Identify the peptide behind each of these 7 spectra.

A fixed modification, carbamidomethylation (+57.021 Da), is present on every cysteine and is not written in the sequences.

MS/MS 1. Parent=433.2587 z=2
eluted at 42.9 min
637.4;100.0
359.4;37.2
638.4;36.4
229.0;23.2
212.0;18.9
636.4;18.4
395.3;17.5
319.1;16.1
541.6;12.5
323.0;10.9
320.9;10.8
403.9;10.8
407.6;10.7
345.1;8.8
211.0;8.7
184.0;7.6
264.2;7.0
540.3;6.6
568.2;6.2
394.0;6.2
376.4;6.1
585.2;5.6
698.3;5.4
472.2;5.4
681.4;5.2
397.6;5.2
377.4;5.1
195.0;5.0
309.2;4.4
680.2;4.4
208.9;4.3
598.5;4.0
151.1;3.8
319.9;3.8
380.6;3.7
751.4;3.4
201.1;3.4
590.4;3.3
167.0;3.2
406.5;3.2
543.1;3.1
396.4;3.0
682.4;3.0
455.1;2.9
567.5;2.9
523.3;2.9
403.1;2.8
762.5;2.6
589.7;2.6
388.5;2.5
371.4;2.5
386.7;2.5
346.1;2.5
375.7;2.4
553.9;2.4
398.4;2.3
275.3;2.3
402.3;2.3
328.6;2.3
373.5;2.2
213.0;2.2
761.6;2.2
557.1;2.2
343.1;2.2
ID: NNPYLIK[Label:2H(4)], probability 0.99
Formula: C40H60[2H]4N10O11 | Theoretical neutral mass: 864.5007 Da | Precursor error: +2.5 ppm
Assigned peaks:
- y1, 151.1
- a2, 201.1
- b2-H2O, 211.0
- b2-NH3, 212.0
- b2, 229.0
- y2, 264.2
- b3-NH3, 309.2
- y5^2, 319.1
- y3-H2O, 359.4
- b4-NH3, 472.2
- y4-NH3, 523.3
- y4, 540.3
- b5-NH3, 585.2
- y5, 637.4
- y5+i, 638.4
- b6-NH3, 698.3
- y6, 751.4

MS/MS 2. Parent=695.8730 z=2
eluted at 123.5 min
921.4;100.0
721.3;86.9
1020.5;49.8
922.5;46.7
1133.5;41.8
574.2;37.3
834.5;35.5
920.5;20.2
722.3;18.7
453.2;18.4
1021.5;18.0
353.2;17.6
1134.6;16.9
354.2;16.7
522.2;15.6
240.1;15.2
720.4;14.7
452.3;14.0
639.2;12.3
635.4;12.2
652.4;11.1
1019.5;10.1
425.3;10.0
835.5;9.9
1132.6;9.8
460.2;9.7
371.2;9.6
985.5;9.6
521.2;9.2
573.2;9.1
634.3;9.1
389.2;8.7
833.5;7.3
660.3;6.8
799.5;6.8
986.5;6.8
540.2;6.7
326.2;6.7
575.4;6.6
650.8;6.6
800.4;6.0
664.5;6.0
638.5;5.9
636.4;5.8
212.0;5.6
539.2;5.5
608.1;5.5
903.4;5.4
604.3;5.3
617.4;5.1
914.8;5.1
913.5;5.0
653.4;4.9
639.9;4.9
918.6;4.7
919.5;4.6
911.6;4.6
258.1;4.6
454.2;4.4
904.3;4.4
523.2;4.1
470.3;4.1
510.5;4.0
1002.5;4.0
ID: QEIVSLFNAFGR[Label:13C(6)15N(4)], probability 0.99
Formula: C57[13C]6H97N13[15N]4O18 | Theoretical neutral mass: 1389.7280 Da | Precursor error: +2.5 ppm
Assigned peaks:
- b2-H2O, 240.1
- b2, 258.1
- b3-H2O, 353.2
- b3, 371.2
- y3, 389.2
- b4-H2O or y8-H2O^2, 452.3
- b4-NH3, 453.2
- b4-NH3+i, 454.2
- y4, 460.2
- b4, 470.3
- b5-H2O, 539.2
- b5-NH3, 540.2
- y5, 574.2
- y5+i, 575.4
- b6-H2O, 652.4
- y6, 721.3
- y6+i, 722.3
- b7-H2O, 799.5
- y7, 834.5
- y7+i, 835.5
- b8-H2O, 913.5
- y8, 921.4
- y8+i, 922.5
- b9-NH3, 985.5
- b9-NH3+i, 986.5
- y9, 1020.5
- y9+i, 1021.5
- b10-NH3, 1132.6
- y10, 1133.5
- y10+i, 1134.6

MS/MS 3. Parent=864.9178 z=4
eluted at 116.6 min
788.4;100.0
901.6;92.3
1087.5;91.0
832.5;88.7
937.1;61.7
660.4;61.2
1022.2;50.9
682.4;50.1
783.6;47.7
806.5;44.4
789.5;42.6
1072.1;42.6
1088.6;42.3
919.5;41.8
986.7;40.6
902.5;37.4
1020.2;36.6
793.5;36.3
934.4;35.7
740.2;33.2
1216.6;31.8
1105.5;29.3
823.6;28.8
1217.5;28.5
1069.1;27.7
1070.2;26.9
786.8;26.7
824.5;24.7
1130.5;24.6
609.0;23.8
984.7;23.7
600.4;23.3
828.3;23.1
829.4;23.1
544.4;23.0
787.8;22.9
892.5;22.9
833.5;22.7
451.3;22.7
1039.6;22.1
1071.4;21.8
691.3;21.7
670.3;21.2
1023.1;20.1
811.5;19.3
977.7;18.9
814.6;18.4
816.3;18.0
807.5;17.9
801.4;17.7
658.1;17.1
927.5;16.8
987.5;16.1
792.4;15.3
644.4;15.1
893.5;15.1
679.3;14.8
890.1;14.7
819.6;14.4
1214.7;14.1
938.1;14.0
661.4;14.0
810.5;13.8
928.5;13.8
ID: ANEFHDVNCEVVAVSVDSHFSHLAWINTPR[Label:13C(6)], probability 0.90
Formula: C146[13C]6H224N44O47S | Theoretical neutral mass: 3455.6413 Da | Precursor error: +0.2 ppm
Assigned peaks:
- b9^2, 544.4
- b10^2, 609.0
- y6, 792.4
- b8, 927.5
- y16^2, 937.1
- y17^2, 986.7
- y18^2, 1022.2
- b9, 1087.5
- b9+i, 1088.6
- b10, 1216.6
- b10+i, 1217.5

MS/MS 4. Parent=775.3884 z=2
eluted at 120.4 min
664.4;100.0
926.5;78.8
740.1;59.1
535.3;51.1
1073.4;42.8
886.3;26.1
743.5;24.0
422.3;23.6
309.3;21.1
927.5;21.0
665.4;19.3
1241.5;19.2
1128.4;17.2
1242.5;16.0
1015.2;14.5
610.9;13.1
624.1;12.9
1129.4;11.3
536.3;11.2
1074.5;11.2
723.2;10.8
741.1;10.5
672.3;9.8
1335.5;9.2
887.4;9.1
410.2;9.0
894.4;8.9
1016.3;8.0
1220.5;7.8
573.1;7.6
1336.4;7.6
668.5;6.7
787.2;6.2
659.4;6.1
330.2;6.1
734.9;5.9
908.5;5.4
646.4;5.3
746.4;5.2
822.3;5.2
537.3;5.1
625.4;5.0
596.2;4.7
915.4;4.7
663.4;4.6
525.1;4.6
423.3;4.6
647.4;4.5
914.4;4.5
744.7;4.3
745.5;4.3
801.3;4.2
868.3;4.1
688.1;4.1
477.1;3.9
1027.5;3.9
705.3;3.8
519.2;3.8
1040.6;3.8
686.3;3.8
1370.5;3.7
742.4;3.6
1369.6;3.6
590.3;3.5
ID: DVDFM[Oxidation]YVELIQR[Label:13C(6)], probability 0.99
Formula: C63[13C]6H106N16O22S | Theoretical neutral mass: 1548.7590 Da | Precursor error: +2.1 ppm
Assigned peaks:
- y2, 309.3
- b3, 330.2
- y3, 422.3
- y3+i, 423.3
- b4, 477.1
- y4, 535.3
- y4+i, 536.3
- a5, 596.2
- y9^2, 610.9
- b5, 624.1
- y5-H2O, 646.4
- y5, 664.4
- y5+i, 665.4
- y6-NH3, 746.4
- b6, 787.2
- b7-H2O, 868.3
- b7, 886.3
- b7+i, 887.4
- y7-H2O, 908.5
- y7, 926.5
- y7+i, 927.5
- b8, 1015.2
- b8+i, 1016.3
- y8, 1073.4
- y8+i, 1074.5
- b9, 1128.4
- b9+i, 1129.4
- y9, 1220.5
- b10, 1241.5
- b10+i, 1242.5
- y10, 1335.5
- y10+i, 1336.4
- b11, 1369.6
- b11+i, 1370.5

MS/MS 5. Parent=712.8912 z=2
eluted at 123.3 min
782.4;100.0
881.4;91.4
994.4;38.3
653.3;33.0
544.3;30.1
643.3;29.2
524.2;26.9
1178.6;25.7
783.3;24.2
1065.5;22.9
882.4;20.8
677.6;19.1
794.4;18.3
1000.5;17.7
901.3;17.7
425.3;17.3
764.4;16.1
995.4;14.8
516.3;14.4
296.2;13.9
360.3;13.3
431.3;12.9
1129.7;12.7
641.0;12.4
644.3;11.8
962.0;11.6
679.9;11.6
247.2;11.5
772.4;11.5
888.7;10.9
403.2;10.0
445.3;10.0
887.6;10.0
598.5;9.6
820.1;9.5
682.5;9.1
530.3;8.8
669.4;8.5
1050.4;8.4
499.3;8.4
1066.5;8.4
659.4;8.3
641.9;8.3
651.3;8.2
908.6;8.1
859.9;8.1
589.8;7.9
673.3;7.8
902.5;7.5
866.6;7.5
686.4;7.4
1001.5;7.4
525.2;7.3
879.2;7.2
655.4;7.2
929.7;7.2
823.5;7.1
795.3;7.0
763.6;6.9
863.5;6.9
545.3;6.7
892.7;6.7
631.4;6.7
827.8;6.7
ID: VFLALVEEVEDR[Label:13C(6)], probability 0.99
Formula: C58[13C]6H103N15O21 | Theoretical neutral mass: 1423.7654 Da | Precursor error: +1.7 ppm
Assigned peaks:
- b2, 247.2
- y2, 296.2
- b3, 360.3
- a4, 403.2
- y3, 425.3
- b4, 431.3
- a5, 516.3
- y4, 524.2
- y4+i, 525.2
- b5, 544.3
- b5+i, 545.3
- y10^2, 589.8
- b6, 643.3
- b6+i, 644.3
- y5, 653.3
- b7, 772.4
- y6, 782.4
- y6+i, 783.3
- y7-H2O, 863.5
- y7, 881.4
- y7+i, 882.4
- b8, 901.3
- b8+i, 902.5
- y8, 994.4
- y8+i, 995.4
- b9, 1000.5
- b9+i, 1001.5
- y9, 1065.5
- y9+i, 1066.5
- b10, 1129.7
- y10, 1178.6

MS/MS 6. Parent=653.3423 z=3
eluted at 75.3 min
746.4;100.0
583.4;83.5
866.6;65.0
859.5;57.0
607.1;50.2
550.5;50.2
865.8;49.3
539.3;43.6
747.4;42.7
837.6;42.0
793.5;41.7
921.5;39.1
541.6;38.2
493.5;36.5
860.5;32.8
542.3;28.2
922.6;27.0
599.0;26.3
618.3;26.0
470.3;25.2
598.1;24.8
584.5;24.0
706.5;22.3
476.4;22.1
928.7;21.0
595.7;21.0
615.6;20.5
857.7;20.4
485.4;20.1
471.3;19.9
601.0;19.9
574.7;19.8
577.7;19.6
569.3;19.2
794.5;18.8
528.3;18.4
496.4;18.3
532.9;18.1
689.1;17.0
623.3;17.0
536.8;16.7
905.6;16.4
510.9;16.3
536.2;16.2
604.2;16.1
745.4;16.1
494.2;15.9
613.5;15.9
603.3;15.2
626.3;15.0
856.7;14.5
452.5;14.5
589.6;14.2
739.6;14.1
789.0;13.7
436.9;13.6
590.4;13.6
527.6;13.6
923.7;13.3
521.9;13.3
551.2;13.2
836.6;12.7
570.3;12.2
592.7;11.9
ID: LNGPQDHSHLLYSTIPR[Label:13C(6)15N(4)], probability 0.99
Formula: C80[13C]6H134N22[15N]4O26 | Theoretical neutral mass: 1957.0045 Da | Precursor error: +0.3 ppm
Assigned peaks:
- y4, 496.4
- b10^2, 550.5
- y5, 583.4
- y5+i, 584.5
- y10^2, 599.0
- b11^2, 607.1
- y6, 746.4
- y6+i, 747.4
- y13^2, 789.0
- y14^2, 837.6
- y7, 859.5
- y7+i, 860.5
- y15^2, 865.8

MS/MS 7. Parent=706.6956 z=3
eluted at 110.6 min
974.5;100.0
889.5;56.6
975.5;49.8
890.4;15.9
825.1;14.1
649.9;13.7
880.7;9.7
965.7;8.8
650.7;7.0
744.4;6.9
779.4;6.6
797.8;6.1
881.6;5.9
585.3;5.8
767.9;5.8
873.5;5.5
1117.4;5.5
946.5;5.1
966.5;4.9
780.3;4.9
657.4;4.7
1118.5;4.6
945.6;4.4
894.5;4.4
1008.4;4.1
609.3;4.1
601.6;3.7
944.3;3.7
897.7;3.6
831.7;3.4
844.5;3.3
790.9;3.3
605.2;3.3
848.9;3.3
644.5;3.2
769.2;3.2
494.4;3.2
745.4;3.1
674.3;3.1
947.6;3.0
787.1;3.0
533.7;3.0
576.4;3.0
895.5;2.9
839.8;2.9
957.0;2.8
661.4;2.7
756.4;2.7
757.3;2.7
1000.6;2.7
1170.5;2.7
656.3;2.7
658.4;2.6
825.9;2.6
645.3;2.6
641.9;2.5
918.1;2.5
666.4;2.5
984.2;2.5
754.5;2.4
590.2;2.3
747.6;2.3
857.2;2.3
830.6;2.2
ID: GIGIENIHYLNDGLWHMK[Label:13C(6)15N(2)], probability 0.99
Formula: C90[13C]6H144N24[15N]2O26S | Theoretical neutral mass: 2117.0608 Da | Precursor error: +2.0 ppm
Assigned peaks:
- y4, 609.3
- y16^3 or b17-NH3^3, 649.9
- y6, 779.4
- y13^2, 825.1
- y14-H2O^2, 880.7
- y14^2, 889.5
- y7, 894.5
- y7+i, 895.5
- y16-H2O^2, 965.7
- y16^2, 974.5

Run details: The sample was sourced from Homo sapiens. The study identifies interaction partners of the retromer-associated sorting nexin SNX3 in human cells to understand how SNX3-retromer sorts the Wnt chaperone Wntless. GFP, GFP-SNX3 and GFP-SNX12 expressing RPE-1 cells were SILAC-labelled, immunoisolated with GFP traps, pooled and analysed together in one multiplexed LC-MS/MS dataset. Sample conditions: strain: RPE-1; material: cell lysate; extract: GFP nanotrap immunoprecipitation; silac channels: GFP (light), GFP-SNX3 (medium), GFP-SNX12 (heavy). The proteins underwent trypsin digestion. Spectra were acquired by CID fragmentation; the instrument was LTQ Orbitrap Velos. Fragment masses are of low resolution, good to about 0.5 m/z.